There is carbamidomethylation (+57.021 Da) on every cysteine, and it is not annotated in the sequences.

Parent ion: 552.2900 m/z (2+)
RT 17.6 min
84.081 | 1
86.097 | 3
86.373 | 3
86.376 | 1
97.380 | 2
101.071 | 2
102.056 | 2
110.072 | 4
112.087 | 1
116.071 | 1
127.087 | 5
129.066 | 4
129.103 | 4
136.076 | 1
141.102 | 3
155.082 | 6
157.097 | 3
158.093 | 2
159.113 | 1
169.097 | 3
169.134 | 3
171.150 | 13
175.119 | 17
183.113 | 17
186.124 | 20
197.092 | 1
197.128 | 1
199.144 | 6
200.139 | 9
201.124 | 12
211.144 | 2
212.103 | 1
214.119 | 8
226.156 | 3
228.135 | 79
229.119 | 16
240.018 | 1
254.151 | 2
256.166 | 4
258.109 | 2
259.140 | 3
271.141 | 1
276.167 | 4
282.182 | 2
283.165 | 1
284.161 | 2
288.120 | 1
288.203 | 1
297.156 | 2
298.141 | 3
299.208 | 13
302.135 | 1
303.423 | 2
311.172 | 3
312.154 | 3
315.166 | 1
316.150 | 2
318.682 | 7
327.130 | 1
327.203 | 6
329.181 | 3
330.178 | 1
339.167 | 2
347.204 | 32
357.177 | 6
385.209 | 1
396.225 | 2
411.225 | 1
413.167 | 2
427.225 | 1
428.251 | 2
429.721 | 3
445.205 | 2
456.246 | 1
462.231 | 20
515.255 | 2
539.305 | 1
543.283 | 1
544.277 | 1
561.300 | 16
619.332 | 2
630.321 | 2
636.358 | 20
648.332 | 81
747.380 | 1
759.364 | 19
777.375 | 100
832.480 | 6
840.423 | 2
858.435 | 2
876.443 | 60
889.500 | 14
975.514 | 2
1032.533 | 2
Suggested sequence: AGVVESVDATR, probability 99%
Mass error: +3.3 ppm | Share of listed intensity explained: 75% | Cleavages seen: 10 of 10 | From protein: DNA-directed RNA polymerase subunit beta (rpoB, A0A0S4KTQ2) | Protein positions: 728-738 | Taxon: Candidatus Nitrospira | Residues whose order the peaks leave open: none
Labelled peaks:
| m/z | ion |
|---|---|
| 777.375 | y7 |
| 648.332 | y6 |
| 228.135 | b3 |
| 876.443 | y8 |
| 347.204 | y3 |
| 462.231 | y4 |
| 759.364 | y7-H2O |
| 175.119 | y1 |
| 229.119 | int VE |
| 561.300 | y5 |
| 171.150 | int VV-CO |
| 299.208 | a4 |
| 201.124 | int VE-CO |
| 200.139 | a3 |
| 327.203 | b4 |
| 199.144 | int VV |
| 129.066 | b2 |
| 129.103 | int GV-CO |
| 276.167 | y2 |
| 256.166 | int GVV |
| 298.141 | int VES-H2O |
| 157.097 | int GV |
| 259.140 | y2-NH3 |
| 429.721 | y8-H2O²⁺ |
| 316.150 | int VES |
| 445.205 | y4-NH3 |
| 428.251 | a5 |
| 858.435 | y8-H2O |
| 975.514 | y9 |
| 158.093 | y1-NH3 |
| 101.071 | a2 |
| 630.321 | y6-H2O |
| 1032.533 | y10 |
| 102.056 | imm E |
| 543.283 | b6 |
| 302.135 | int SVD |
| 112.087 | imm R-NH3 |
| 330.178 | y3-NH3 |
| 456.246 | b5 |
| 385.209 | int GVVE |
| 544.277 | y5-NH3 |
| 288.120 | int DAT |

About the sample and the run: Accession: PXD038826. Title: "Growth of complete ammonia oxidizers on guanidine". Derived from Candidatus Nitrospira inopinata. Peptides were generated by digestion with trypsin. Note that the data were acquired on Q Exactive HF with HCD fragmentation.